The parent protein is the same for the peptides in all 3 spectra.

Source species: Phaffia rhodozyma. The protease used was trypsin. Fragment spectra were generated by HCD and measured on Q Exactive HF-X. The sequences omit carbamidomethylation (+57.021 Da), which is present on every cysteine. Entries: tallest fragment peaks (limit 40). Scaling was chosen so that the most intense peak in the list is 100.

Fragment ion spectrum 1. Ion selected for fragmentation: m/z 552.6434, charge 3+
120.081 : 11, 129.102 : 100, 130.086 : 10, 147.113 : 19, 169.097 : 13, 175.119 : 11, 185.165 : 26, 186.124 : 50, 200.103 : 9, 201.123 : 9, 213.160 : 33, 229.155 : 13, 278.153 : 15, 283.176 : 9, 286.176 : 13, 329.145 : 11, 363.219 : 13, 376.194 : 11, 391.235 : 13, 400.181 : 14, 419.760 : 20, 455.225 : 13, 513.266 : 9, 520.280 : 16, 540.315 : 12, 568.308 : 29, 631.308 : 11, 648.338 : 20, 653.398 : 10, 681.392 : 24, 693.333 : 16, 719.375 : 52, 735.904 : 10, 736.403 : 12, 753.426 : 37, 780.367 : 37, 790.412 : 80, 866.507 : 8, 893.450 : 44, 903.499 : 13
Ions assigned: {"y1": 147.11, "y2": 278.15, "y3": 391.24, "y4": 520.28, "y5": 648.34, "y6": 719.38, "y7": 790.41, "y8": 903.50, "y12++": 735.90, "b2": 186.12, "b3": 283.18, "b6": 753.43, "b7": 866.51, "y1-H2O": 129.10, "y1-NH3": 130.09, "y5-NH3": 631.31, "b2-NH3": 169.10, "b6-NH3": 736.40, "int. AQ": 200.10, "int. AQE": 329.15, "int. AAQE": 400.18, "int. PK(+114.04)D": 455.23, "int. PK(+114.04)DL": 568.31, "int. PK(+114.04)DLL": 681.39}
Likeliest peptide: GKPK(+114.04)DLLAAQELMK (confidence 98%)

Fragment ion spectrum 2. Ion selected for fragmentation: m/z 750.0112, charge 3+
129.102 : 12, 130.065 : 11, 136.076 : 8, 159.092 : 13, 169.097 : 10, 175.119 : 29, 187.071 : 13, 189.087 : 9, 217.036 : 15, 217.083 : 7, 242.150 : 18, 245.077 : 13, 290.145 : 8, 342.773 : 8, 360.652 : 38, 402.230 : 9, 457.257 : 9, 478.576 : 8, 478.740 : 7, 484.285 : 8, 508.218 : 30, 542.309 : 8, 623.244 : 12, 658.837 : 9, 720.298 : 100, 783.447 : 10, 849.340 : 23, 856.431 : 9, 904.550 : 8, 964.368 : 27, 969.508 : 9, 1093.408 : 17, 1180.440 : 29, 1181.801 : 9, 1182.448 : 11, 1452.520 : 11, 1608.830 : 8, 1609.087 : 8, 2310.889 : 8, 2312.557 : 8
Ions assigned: {"y1": 175.12, "y2": 290.15, "y4": 508.22, "y5": 623.24, "y6": 720.30, "y6++": 360.65, "y7": 849.34, "y8": 964.37, "y9": 1093.41, "y10": 1180.44, "b2": 242.15, "b3": 484.29, "b5": 783.45, "b7": 969.51, "int. GE": 187.07, "int. SE-CO": 189.09, "int. SE": 217.08, "int. ED": 245.08, "int. K(+114.04)WI": 542.31, "imm(W)": 159.09}
Likeliest peptide: IQK(+114.04)WIGEVSEDEPDSMDR (confidence 99%)

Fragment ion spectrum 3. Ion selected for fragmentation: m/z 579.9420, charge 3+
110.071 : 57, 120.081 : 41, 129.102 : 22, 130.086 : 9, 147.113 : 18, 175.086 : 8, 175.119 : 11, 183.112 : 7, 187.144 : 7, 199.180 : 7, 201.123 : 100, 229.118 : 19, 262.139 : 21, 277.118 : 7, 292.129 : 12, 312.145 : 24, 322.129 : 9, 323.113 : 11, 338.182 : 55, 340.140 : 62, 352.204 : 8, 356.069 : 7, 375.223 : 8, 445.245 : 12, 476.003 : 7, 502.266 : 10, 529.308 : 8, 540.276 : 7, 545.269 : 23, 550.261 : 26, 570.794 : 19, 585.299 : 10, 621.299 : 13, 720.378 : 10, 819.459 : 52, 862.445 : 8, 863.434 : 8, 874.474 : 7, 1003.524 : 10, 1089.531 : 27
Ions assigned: {"y1": 175.12, "y2": 338.18, "y4": 550.26, "y5": 621.30, "y6": 863.43, "y8": 1089.53, "y8++": 545.27, "b2": 229.12, "a2": 201.12, "int. FE": 277.12, "int. SGF": 292.13, "int. PEK(+114.04)A": 540.28, "imm(F)": 120.08}
Likeliest peptide: DLSGFEPEK(+114.04)APDYR (confidence 99%)

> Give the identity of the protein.
Cytosolic sorting protein GGA2/TOM1 (A0A0F7SG43).

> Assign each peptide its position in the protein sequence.
GKPKDLLAAQELMK (201-214), DLSGFEPEKAPDYR (215-228), IQKWIGEVSEDEPDSMDR (279-296).

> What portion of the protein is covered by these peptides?
46 of 514 residues, which is 9%.